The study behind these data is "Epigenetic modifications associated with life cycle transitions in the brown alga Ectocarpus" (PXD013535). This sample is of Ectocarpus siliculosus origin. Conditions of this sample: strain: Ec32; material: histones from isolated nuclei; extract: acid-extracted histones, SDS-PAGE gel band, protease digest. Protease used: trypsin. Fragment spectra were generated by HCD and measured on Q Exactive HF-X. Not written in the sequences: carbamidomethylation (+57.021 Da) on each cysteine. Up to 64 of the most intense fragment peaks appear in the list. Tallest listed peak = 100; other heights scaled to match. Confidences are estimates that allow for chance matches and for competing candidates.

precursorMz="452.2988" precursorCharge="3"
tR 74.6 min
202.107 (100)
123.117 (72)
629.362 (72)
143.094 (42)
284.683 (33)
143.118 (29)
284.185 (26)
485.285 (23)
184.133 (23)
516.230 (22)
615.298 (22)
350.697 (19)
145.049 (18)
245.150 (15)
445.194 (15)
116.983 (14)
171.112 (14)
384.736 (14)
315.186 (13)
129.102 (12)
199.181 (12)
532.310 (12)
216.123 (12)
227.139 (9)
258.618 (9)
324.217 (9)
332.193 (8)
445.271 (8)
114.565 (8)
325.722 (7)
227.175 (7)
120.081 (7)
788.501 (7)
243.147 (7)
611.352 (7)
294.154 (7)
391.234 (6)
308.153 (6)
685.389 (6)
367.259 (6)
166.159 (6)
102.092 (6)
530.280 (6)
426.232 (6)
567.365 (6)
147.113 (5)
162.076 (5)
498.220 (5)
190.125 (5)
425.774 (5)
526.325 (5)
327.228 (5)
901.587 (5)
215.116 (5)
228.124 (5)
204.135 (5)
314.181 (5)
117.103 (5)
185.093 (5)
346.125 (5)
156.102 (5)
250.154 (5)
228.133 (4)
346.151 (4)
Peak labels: y1 +K (147.113); y3 +PF (391.234); y7 (788.501); y8 +L (901.587); b2 +VQ (228.133); y1-H2O (129.102); imm. F (120.081)
Best match: VQLLLGLVKPFK
Estimated confidence: fairly confident
Molecular formula: C67H115N15O14
Calculated monoisotopic mass: 1353.8748 Da
Mass error: -0.2 ppm
Matched intensity: 5%
Bonds covered: 5 of 11
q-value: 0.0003
Protein match: ABC transporter family protein (Esi_0023_0039, D8LIU7)
Position in protein: 59-70
Species: Ectocarpus siliculosus
Stretches of unproven order: V1-Q2, G6-K9, P10-F11